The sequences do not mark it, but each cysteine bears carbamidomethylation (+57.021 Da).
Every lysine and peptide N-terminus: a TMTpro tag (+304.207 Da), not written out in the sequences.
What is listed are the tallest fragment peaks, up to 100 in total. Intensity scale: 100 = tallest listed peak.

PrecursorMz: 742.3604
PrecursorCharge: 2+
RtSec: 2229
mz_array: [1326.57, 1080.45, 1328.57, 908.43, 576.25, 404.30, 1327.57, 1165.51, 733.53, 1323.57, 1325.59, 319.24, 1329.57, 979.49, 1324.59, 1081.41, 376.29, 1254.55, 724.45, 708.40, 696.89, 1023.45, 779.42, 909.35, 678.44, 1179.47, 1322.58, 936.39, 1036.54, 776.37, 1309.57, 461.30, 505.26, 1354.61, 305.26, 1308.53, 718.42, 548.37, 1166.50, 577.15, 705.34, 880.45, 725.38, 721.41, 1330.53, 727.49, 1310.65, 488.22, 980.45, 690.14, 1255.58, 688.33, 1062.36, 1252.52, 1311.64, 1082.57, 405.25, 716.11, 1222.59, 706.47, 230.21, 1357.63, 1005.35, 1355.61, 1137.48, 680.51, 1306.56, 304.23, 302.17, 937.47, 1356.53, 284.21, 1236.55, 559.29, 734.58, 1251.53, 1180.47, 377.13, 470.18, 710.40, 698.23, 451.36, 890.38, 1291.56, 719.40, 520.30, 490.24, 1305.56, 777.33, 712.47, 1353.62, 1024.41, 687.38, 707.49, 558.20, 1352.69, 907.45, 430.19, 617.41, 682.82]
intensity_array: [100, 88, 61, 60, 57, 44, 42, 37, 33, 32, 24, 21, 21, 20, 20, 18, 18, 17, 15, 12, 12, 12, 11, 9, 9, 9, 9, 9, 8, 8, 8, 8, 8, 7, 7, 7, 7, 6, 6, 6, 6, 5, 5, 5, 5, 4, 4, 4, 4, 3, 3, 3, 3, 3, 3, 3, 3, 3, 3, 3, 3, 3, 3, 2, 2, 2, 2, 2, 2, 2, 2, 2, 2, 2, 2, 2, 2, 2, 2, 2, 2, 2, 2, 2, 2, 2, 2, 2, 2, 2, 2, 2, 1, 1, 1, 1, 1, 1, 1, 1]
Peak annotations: 302.17 -> y3-NH3; 319.24 -> y3; 376.29 -> a1; 404.30 -> b1; 405.25 -> b1 13C; 461.30 -> b2; 488.22 -> y5-NH3; 505.26 -> y5; 548.37 -> b3; 559.29 -> y6-NH3; 576.25 -> y6; 577.15 -> y6 13C; 680.51 -> a4; 688.33 -> y7-NH3; 705.34 -> y7; 706.47 -> y7 13C; 708.40 -> b4; 733.53 -> parent-H2O 2+; 776.37 -> y8; 777.33 -> y8 13C; 779.42 -> b5; 880.45 -> a6; 908.43 -> b6; 909.35 -> b6 13C; 936.39 -> y9; 937.47 -> y9 13C; 979.49 -> b7; 980.45 -> b7 13C; 1005.35 -> y10-H2O; 1023.45 -> y10; 1024.41 -> y10 13C; 1036.54 -> b8; 1062.36 -> y11-H2O; 1080.45 -> y11; 1081.41 -> y11 13C; 1165.51 -> b9; 1166.50 -> b9 13C; 1222.59 -> b10; 1309.57 -> b11; 1310.65 -> b11 13C
Rank 1: VGSCAEAGEGSR [confident]
Modified residues: only the fixed ones
Elemental formula: C52[13C]7H99N17[15N]2O23S
Intensity explained: 53%

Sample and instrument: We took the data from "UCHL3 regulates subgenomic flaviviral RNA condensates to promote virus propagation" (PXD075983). The sample material stems from Homo sapiens. Sample details: strain: HEK293; material: streptavidin pulldown of cell lysate; extract: biotinylated proteins (BASU proximity labelling, streptavidin enrichment); mixed conditions: ZIKV sfRNA-BoxB or control RNA motif, Zika virus or mock infection. The digestion used trypsin. Instrument = Q Exactive HF; fragmentation = CID. Fragment m/z values are accurate only to about 0.5.